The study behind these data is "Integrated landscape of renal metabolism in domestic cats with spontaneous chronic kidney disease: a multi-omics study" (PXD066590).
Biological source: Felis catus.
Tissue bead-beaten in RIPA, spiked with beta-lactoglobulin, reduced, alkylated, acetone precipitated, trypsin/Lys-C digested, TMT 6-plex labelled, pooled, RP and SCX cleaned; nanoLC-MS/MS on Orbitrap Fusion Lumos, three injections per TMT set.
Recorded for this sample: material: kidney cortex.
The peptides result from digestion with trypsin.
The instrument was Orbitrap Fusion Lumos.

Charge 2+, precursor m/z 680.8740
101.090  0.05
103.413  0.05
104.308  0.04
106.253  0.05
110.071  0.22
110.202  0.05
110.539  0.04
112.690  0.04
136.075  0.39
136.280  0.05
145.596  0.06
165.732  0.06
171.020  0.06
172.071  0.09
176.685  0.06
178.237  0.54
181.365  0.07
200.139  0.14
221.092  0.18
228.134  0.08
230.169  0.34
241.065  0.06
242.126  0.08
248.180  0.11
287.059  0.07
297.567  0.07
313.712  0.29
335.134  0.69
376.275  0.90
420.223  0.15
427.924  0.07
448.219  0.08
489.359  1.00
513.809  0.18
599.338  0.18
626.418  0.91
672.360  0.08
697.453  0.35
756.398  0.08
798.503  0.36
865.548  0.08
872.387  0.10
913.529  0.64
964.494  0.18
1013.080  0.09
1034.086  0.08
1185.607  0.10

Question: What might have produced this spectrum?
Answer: YGNIDTAHLK[TMT6plex] (confidence 99%)

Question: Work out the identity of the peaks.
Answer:
110.071: immonium H
136.075: immonium Y
172.071: GN internal
200.139: NI-CO internal
221.092: b2
228.134: NI internal
230.169: cleaved tag
335.134: b3
376.275: y1
420.223: a4
448.219: b4
489.359: y2
513.809: y7++
599.338: y9++
626.418: y3
672.360: parent-NH3++
697.453: y4
798.503: y5
872.387: b8
913.529: y6

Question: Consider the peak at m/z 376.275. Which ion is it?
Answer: What appears at m/z 376.275 is y1, namely the last residue (K), charge 1+.

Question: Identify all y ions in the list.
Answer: y1, y2, y3, y4, y5, y6, y7 and y9.

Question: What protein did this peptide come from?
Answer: Glycine cleavage system P protein (GLDC, A0ABI7X759), residues 672 to 681.